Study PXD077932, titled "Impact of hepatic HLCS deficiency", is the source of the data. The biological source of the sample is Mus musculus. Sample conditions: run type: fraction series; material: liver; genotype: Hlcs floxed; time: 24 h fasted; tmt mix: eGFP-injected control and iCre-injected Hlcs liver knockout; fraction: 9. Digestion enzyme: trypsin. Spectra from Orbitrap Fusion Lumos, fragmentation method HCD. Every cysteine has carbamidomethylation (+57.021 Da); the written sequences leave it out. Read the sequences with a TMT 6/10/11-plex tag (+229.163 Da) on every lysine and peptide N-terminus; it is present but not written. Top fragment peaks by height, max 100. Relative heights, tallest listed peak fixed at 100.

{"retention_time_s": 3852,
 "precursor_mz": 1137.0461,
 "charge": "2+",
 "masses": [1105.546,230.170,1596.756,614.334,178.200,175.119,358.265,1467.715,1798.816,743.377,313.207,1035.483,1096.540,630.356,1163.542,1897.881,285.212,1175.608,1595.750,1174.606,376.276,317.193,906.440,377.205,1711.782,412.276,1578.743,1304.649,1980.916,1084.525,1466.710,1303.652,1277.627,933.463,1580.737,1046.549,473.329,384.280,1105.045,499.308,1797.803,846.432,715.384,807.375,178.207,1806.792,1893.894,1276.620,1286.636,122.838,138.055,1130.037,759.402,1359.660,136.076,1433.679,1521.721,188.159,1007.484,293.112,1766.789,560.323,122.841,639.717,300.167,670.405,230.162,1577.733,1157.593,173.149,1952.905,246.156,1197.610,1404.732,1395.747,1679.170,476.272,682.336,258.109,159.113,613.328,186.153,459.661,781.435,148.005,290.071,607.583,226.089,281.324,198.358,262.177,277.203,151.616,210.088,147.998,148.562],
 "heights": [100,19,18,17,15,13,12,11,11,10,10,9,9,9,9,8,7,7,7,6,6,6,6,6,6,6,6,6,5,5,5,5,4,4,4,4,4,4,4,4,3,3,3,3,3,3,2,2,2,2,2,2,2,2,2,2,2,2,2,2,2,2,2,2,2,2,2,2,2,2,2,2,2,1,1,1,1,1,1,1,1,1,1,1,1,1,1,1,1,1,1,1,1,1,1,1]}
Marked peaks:
175.119: y1
246.156: y2
317.193: y3
630.356: y6
759.402: y7
846.432: y8
933.463: y9
1046.549: y10
1174.606: y11
1303.652: y12
1466.710: y13
1595.750: y14
1797.803: y16
377.205: b1
476.272: b2
807.375: b5
300.167: y3-NH3
613.328: y6-NH3
1577.733: y14-H2O
412.276: b2-CH4SO
499.308: b3-CH4SO
614.334: b4-CH4SO
743.377: b5-CH4SO
906.440: b6-CH4SO
1035.483: b7-CH4SO
1163.542: b8-CH4SO
1276.620: b9-CH4SO
1105.045: p-CH4SO++
136.076: imm. Y
230.170: tag ion
1175.608: y11 isotope
1304.649: y12 isotope
Ranking:
* M[Oxidation]VSDEYEQLSSEALEAAR	near certain
Chemical formula: C92[13C]4H154N23[15N]O37S
Theoretical neutral mass: 2272.0732 Da
Precursor mass error: +2.0 ppm
Matched intensity: 37%
Backbone bonds with an ion: 14 of 17
Precursor neutral mass: 2272.078 Da